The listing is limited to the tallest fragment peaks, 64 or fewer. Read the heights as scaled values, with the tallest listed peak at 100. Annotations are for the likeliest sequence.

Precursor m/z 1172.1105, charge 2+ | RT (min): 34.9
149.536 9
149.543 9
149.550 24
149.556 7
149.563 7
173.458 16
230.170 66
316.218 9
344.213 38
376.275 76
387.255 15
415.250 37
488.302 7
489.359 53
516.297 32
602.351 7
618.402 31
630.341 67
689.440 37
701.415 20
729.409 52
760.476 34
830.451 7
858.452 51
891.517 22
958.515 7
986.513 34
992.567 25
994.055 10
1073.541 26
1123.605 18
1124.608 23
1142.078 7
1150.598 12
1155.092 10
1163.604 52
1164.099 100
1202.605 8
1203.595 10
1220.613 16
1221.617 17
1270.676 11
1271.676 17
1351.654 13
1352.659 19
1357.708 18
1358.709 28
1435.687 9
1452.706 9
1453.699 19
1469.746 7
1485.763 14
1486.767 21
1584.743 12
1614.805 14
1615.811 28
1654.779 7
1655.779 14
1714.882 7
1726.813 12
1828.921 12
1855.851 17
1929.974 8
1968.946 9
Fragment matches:
ion	m/z
y1 +K[TMT6plex]	376.28
y2 +I	489.36
y3 +E	618.40
y4 +A	689.44
y5 +A	760.48
y6 +M	891.52
y7 +T	992.57
y8 +M	1123.61
y9 +F	1270.68
y10 +S	1357.71
y11 +Q	1485.76
y12 +E	1614.81
b1 +[TMT6plex]-N	344.21
b2 +A	415.25
b3 +T	516.30
b4 +N	630.34
b5 +V	729.41
b6 +E	858.45
b7 +Q	986.51
b8 +S	1073.54
b9 +F	1220.61
b10 +M	1351.65
b11 +T	1452.71
b13 +MA	1654.78
b9-18	1202.61
b9-17	1203.60
a1	316.22
a2	387.26
a3	488.30
a5	701.42
a7	958.52
p-17^2+	1163.60
cleaved tag	230.17
y8 13C	1124.61
p-17^2+ 13C	1164.10
b9 13C	1221.62
y9 13C	1271.68
b10 13C	1352.66
y10 13C	1358.71
y11 13C	1486.77
What it could be:
1. [TMT6plex]-NATNVEQSFMTMAAEIK[TMT6plex]: 99%
Modifications: a TMT 6/10/11-plex tag on the N-terminus and a TMT 6/10/11-plex tag on K17
Calculated mass: 2342.2016 Da
Mass error: +2.1 ppm
Bond coverage: 16 of 16
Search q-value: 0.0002
Protein match: Ras-related protein Rab-1A (RAB1A, P62820)
Protein positions: 157-173
Species: Homo sapiens
Observed mass: 2342.206 Da

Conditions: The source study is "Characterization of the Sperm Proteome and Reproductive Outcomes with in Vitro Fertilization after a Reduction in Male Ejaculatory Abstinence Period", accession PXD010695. The sample was prepared from Homo sapiens. Conditions of this sample: material: sperm from semen; clinical group: normal. Digestion: trypsin. The spectra come from Orbitrap Fusion, and fragmentation was by HCD.